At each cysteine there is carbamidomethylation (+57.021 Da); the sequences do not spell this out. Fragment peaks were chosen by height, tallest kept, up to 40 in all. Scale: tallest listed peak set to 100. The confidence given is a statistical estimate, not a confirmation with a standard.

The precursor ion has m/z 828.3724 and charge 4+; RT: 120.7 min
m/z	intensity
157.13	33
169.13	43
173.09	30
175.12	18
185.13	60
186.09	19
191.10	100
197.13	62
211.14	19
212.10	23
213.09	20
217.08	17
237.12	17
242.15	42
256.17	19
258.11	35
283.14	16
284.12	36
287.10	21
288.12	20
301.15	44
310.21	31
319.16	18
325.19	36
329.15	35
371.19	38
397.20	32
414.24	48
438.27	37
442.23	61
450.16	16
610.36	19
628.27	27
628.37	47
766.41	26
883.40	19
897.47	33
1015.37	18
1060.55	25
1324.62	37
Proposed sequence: LAADAPLNMGDTATYYGGGDEGYTDYPVLQTA
Estimated confidence: 90%
PTMs: none | Chemical formula: C145H212N34O53S | Theoretical neutral mass: 3309.4660 Da | Error: -1.7 ppm | Matched intensity: 80% | Backbone bonds with an ion: 8 of 31 | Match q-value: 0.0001 | Protein: NADH-dependent flavin oxidoreductase, Oye family (SPO2615, Q5LQ81) | Organism: Ruegeria pomeroyi | Stretches of unproven order: L1-A2, P6-N8, M9-Y26, P27-L29, T31-A32
Identified fragments: y2 191.10 | PV internal 197.13 | b5 442.23 | b2 185.13 | y4-H2O 414.24 | y6 628.37 | y3-H2O 301.15 | PV-CO internal 169.13 | LQ internal 242.15 | b4 371.19 | b14-H2O 1324.62 | PVLQ internal 438.27 | DAP internal 284.12 | PLN internal 325.19 | AAD internal 258.11 | AADA internal 329.15 | a2 157.13 | PVL internal 310.21 | y2-H2O 173.09 | PLNMGD internal 628.27 | b8 766.41 | GGGD internal 287.10 | DTA internal 288.12 | b3 256.17 | y6-H2O 610.36 | PL internal 211.14 | y3 319.16 | DT internal 217.08

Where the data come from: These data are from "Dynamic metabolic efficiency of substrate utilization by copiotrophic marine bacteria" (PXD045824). Species in the dataset: Alteromonas macleodii and Ruegeria pomeroyi DSS-3. The enzyme used for digestion was trypsin. These spectra were measured on Orbitrap Fusion.